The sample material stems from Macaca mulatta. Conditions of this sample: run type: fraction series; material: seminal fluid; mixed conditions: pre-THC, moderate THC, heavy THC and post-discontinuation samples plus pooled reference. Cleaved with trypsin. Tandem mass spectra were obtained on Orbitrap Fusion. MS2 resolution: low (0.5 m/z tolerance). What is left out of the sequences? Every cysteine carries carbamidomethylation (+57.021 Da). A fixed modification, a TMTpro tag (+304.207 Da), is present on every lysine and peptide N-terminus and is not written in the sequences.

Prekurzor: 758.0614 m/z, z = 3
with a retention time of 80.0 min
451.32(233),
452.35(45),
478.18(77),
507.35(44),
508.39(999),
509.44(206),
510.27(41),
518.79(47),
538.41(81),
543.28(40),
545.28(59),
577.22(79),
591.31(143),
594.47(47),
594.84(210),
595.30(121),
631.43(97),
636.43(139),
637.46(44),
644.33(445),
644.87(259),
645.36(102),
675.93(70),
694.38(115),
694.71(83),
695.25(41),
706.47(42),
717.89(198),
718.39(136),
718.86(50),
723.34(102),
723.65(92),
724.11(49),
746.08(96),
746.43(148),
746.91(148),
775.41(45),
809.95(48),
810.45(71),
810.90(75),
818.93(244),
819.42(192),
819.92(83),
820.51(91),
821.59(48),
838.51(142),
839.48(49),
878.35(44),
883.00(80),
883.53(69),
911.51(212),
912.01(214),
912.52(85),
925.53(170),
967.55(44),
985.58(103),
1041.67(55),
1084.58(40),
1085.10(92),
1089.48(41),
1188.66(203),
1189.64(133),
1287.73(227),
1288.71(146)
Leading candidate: YQYNTDVVFDSQGK (confidence 0.99)
Molecular formula: C90[13C]14H156N20[15N]4O32
Error: -2.0 ppm
Neutral mass: 2271.162 Da
Marked peaks: {"451.32": "y1", "452.35": "y1 iso1", "508.39": "y2", "509.44": "y2 iso1", "594.84": "b7++", "636.43": "y3", "637.46": "y3 iso1", "644.33": "b8++", "706.47": "y4-NH3", "717.89": "b9++", "723.34": "y4", "775.41": "b10++", "809.95": "b11-H2O++", "818.93": "b11++", "838.51": "y5", "839.48": "y5 iso1", "883.00": "b12++", "911.51": "b13++", "967.55": "y6-H2O", "985.58": "y6", "1084.58": "y7", "1089.48": "b6", "1188.66": "b7", "1189.64": "b7 iso1", "1287.73": "b8", "1288.71": "b8 iso1"}